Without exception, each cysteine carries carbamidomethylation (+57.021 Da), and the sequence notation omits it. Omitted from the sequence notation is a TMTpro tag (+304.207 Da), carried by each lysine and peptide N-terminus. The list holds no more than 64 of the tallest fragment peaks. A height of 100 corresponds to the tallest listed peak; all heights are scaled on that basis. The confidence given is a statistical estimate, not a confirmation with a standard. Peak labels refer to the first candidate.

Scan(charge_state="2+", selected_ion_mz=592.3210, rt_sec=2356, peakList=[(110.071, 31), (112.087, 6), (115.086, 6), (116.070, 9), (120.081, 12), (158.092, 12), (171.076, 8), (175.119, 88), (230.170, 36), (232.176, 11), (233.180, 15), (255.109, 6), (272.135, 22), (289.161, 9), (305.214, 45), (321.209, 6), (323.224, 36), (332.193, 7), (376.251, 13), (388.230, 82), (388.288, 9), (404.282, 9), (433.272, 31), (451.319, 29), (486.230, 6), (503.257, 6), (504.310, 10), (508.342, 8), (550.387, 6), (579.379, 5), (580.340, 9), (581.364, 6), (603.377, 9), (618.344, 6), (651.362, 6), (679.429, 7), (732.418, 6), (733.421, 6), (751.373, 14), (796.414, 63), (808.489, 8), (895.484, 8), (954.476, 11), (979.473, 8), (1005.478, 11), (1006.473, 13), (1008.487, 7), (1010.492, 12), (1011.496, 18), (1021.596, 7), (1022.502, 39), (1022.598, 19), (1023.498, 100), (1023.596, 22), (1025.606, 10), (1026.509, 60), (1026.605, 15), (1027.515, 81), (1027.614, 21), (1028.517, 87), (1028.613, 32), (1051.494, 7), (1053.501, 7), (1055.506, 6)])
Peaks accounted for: 175.119 -> y1 | 289.161 -> y2 | 388.230 -> y3 | 503.257 -> y4 | 751.373 -> y6 | 433.272 -> b1 | 580.340 -> b2 | 796.414 -> b4 | 895.484 -> b5 | 158.092 -> y1-NH3 | 272.135 -> y2-NH3 | 486.230 -> y4-NH3 | 112.087 -> R-NH3 immonium | 120.081 -> F immonium | 305.214 -> intact tag
Match: QFTDVNR (99%)
Modifications: only the fixed ones
Chemical formula: C45[13C]7H83N13[15N]2O16
Cleavages seen: 6 of 6
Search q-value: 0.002
Protein match: Ubiquitin thioesterase OTU1 (YOD1, Q5VVQ6)
Species: Homo sapiens

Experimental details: Species: Homo sapiens. Protein digestion was performed with trypsin. For these measurements the instrument was Orbitrap Exploris 480 and fragmentation was done by HCD.